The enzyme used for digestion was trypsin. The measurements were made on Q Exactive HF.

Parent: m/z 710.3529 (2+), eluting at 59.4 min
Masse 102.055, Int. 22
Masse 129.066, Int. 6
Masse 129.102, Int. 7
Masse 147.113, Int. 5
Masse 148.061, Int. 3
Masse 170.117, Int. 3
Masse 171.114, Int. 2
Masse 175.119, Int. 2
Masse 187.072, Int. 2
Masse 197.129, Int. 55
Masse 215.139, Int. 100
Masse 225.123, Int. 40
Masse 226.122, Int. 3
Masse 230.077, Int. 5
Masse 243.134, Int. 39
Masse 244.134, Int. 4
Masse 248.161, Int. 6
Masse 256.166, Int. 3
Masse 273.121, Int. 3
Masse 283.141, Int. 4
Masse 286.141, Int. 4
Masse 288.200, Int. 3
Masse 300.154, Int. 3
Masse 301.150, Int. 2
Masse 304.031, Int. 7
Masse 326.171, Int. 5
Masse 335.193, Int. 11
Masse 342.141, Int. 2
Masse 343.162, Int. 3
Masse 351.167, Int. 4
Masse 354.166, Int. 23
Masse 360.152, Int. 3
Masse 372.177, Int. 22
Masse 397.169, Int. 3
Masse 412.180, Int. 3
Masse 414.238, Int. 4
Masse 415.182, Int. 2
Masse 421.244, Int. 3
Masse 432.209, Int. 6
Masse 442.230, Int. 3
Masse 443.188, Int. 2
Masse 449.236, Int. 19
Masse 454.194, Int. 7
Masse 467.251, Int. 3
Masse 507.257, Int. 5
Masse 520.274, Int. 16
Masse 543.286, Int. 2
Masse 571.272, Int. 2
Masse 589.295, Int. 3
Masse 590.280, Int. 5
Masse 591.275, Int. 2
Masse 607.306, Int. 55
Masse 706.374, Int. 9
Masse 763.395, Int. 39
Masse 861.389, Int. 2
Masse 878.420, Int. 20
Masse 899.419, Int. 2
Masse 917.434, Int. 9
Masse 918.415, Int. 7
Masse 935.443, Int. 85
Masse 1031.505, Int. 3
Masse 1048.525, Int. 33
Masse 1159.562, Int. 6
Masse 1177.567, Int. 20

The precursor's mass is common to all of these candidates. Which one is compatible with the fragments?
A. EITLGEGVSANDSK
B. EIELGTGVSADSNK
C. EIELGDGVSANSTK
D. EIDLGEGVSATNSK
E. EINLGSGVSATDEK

Chosen: C (EIELGDGVSANSTK). Matched fragment ions of the b and y series: 4 for A, 9 for B, 14 for C, 9 for D and 4 for E.

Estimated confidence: secure, 99%
Interpreted peaks: {"102.06": "a1", "129.10": "y1-H2O", "147.11": "y1", "171.11": "int. LG", "215.14": "a2", "225.12": "b2-H2O", "230.08": "int. GDG", "243.13": "b2", "248.16": "y2", "273.12": "int. SAN", "286.14": "int. LGD", "300.15": "int. ELG", "335.19": "y3", "343.16": "int. LGDG", "354.17": "b3-H2O", "360.15": "int. SANS", "372.18": "b3", "415.18": "int. ELGD", "432.21": "y4-NH3", "449.24": "y4", "467.25": "b4-H2O", "520.27": "y5", "590.28": "y6-NH3", "607.31": "y6", "706.37": "y7", "763.40": "y8", "861.39": "y9-NH3", "878.42": "y9", "917.43": "y10-H2O", "918.42": "y10-NH3", "935.44": "y10", "1031.51": "y11-NH3", "1048.53": "y11", "1159.56": "y12-H2O", "1177.57": "y12"}